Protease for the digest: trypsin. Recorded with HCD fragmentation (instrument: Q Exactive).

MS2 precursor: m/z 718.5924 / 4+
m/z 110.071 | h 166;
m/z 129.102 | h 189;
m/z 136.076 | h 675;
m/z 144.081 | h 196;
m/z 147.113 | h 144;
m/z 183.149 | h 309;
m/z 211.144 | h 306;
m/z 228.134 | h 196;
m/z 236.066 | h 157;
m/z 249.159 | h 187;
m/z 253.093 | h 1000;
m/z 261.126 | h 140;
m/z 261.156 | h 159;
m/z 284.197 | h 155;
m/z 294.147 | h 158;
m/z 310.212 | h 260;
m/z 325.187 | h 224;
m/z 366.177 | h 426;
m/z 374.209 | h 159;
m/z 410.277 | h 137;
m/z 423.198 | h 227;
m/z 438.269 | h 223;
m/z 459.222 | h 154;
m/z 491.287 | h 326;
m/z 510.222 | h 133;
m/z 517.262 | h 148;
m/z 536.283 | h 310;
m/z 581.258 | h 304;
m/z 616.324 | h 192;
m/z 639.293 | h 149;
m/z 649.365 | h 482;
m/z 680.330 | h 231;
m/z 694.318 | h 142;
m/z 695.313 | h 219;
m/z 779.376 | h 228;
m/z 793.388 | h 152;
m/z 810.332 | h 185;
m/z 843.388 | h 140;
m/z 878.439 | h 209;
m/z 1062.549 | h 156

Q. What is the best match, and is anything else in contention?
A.
- DHLGIIPLYM[+15.9949]GHDEHGNLYVASEM[+15.9949]K (confidence 99%)

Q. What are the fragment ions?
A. y(1) 147.113, y(2) 294.147, y(4) 510.222, y(5) 581.258, y(6) 680.330, y(7) 843.388, b(2) 253.093, b(3) 366.177, b(4) 423.198, b(5) 536.283, b(6) 649.365, b(6)^2 325.187, b(17)^3 639.293, y(1)-H2O 129.102, y(5)-CH4SO 517.262, y(6)-CH4SO 616.324, int(IP-CO) 183.149, int(IP) 211.144, int(NL) 228.134, int(LGI) 284.197, int(PLY) 374.209, imm H 110.071, imm Y 136.076

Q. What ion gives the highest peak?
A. The ion b(2) gives the peak at m/z 253.093; it corresponds to the first 2 residues (DH), charge 1+.